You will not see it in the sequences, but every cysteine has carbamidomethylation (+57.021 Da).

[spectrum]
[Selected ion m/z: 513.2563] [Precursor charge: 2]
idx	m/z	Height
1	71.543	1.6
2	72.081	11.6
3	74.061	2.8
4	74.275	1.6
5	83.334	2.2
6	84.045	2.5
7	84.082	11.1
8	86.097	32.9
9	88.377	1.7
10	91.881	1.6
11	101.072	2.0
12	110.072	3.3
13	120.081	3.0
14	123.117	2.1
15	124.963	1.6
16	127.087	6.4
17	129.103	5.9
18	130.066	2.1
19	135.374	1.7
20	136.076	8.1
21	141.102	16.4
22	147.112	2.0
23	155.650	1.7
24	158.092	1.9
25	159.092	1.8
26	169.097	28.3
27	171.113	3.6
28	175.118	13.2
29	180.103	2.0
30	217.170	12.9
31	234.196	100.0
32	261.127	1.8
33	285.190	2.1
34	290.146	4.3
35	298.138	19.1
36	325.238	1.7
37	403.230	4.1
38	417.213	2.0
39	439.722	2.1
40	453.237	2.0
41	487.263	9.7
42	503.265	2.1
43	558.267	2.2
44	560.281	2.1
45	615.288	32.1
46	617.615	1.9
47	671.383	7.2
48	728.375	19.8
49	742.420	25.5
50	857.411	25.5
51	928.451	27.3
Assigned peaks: 175.12 = y1 +R | 558.27 = y4 +GYY | 615.29 = y5 +G | 728.38 = y6 +I | 857.41 = y7 +E | 928.45 = y8 +A | 169.10 = b2 +PA | 298.14 = b3 +E | 158.09 = y1-NH3 | 141.10 = a2 | 171.11 = int. IG | 84.05 = immonium E-H2O | 86.10 = immonium L/I | 136.08 = immonium Y
Candidate: PAEIGGYYR (very strong)
Bond coverage: 6 of 8
Measured neutral mass: 1024.498 Da
Order taken from the database: G6-Y8

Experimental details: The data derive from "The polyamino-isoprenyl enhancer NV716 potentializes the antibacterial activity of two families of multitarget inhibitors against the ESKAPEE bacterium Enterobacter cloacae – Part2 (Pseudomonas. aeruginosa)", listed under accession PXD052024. Sample from Pseudomonas aeruginosa BWHPSA046. The sample: strain: PAO1; material: total cell lysate; extract: streptavidin enrichment of desthiobiotin-clicked proteins. The protease used was trypsin. The measurements were made on Q Exactive Plus. The peak lists were processed by MaxQuant, which moves fragments of known charge to their 1+ m/z.